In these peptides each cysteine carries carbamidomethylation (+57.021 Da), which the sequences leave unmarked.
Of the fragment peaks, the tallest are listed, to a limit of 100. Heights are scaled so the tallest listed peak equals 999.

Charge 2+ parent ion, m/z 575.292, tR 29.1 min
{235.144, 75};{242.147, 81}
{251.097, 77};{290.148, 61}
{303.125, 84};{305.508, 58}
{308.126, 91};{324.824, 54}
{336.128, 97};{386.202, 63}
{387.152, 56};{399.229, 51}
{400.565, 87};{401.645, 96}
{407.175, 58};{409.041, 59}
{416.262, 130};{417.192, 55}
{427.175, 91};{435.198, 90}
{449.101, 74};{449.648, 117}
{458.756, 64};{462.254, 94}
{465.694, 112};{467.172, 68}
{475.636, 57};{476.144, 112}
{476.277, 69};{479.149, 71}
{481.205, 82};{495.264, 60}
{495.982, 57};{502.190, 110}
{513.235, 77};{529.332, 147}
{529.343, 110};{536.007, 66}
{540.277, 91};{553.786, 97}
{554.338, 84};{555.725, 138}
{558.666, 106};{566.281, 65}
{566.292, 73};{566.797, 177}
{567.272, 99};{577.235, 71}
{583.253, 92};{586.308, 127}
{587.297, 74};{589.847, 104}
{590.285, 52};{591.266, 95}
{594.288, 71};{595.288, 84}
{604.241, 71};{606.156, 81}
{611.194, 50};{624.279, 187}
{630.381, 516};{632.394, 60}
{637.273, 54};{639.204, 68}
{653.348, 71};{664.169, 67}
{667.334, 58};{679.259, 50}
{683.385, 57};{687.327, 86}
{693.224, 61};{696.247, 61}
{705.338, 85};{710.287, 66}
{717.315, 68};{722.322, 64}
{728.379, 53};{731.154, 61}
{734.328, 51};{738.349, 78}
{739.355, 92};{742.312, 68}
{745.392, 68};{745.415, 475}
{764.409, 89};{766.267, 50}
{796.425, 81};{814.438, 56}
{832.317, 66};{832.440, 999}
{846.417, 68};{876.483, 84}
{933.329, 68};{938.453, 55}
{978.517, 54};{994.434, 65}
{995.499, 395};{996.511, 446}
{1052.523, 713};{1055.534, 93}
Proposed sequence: PGYSDTLLQR (0.99)
Formula: C50H80N14O17
Explained intensity: 40%
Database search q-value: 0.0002
Precursor neutral mass: 1148.569 Da
Explained peaks: 832.440 y7, 1052.523 y9, 630.381 y5, 745.415 y6, 996.511 y8 13C, 995.499 y8, 416.262 y3, 502.190 b5-H2O, 529.343 y4, 566.292 p-H2O^2, 467.172 internal-YSDT, 290.148 a3, 814.438 y7-H2O, 417.192 internal-SDTL, 728.379 y6-NH3, 399.229 y3-NH3, 734.328 b7

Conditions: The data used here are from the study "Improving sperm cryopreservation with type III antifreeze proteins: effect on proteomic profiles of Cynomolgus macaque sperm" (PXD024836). Conditions of this sample: organism: Macaca fascicularis; material: sperm. Protein digestion was performed with trypsin. For these measurements the instrument was timsTOF Pro.